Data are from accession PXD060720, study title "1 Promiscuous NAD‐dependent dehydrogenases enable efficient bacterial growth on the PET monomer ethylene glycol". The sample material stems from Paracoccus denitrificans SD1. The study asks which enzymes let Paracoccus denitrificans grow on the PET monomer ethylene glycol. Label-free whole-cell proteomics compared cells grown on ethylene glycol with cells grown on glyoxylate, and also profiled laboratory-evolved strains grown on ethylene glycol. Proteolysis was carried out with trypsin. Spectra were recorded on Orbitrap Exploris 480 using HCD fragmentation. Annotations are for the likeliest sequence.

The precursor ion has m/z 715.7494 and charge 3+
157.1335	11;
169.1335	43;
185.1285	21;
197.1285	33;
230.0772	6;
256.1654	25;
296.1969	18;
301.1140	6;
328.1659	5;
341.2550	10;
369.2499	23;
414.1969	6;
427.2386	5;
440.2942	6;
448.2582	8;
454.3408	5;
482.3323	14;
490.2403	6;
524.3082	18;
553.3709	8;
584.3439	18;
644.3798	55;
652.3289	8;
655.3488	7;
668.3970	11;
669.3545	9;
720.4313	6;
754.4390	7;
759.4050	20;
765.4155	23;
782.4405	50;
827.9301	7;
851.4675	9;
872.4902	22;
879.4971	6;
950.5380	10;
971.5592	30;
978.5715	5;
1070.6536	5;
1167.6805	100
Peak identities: 1167.6805 (y11), 644.3798 (y6), 782.4405 (b8), 169.1335 (internal PV-CO), 197.1285 (internal PV), 971.5592 (y9), 256.1654 (b3), 765.4155 (b8-NH3), 369.2499 (b4), 872.4902 (y8), 185.1285 (b2), 759.4050 (y7), 296.1969 (internal VPV), 584.3439 (y11^2), 524.3082 (internal PVVLD), 482.3323 (b5), 157.1335 (a2), 668.3970 (b7), 341.2550 (a4), 448.2582 (y4), 553.3709 (b6), 301.1140 (internal ADN), 879.4971 (b9), 414.1969 (internal LADN), 230.0772 (internal DN), 427.2386 (internal PVMV), 454.3408 (a5)
Peptide matches:
#1 LAALLADNPVPVVLDPVMVAK, very strong, 99%
Modified residues: none; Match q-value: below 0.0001; Source protein: hydroxymethylpyrimidine kinase (Pden_0042, A1AY15); Protein positions: 107-127